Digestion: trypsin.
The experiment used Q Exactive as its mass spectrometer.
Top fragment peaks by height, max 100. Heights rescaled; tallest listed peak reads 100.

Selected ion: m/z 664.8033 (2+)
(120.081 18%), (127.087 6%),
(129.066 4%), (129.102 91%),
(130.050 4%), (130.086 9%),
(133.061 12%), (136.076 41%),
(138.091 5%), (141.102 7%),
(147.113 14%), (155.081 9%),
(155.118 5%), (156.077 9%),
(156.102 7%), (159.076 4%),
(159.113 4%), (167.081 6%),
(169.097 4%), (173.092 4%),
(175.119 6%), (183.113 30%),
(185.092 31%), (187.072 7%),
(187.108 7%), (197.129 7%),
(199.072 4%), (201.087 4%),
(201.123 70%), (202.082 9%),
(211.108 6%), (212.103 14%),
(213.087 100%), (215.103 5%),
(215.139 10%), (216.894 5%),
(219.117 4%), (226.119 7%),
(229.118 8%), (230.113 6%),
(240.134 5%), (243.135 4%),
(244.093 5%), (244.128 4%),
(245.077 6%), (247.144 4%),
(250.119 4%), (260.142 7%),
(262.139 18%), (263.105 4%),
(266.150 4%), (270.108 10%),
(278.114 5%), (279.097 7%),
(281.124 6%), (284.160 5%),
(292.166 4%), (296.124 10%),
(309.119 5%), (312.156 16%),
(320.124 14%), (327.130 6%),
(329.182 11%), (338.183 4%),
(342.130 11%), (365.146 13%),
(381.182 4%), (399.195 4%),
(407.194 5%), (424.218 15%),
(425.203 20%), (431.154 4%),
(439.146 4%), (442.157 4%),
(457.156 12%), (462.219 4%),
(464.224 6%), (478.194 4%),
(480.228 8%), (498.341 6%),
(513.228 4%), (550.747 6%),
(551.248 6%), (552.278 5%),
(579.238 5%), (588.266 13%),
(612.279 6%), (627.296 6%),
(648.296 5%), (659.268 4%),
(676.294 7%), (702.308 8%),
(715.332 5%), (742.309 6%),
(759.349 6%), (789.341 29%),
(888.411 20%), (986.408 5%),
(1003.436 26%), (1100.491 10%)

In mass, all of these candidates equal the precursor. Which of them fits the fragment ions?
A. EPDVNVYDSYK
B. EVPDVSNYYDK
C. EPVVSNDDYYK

Choice B, EVPDVSNYYDK. Match counts for b and y ions: 3 for A, 12 for B and 3 for C.

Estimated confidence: 0.99
Matched peaks:
- 129.102: y1-H2O
- 201.123: a2
- 136.076: immonium Y
- 789.341: y6
- 1003.436: y8
- 888.411: y7
- 425.203: y3
- 262.139: y2
- 312.156: VPD internal
- 147.113: y1
- 365.146: SNY internal
- 588.266: y4
- 1100.491: y9
- 130.086: y1-NH3
- 702.308: y5
- 229.118: b2
- 676.294: PDVSNY internal
- 551.248: y9(2+) isotope
- 211.108: b2-H2O
- 550.747: y9(2+)
- 627.296: b6
- 986.408: y8-NH3
- 407.194: y3-H2O
- 513.228: PDVSN internal
- 244.128: y2-H2O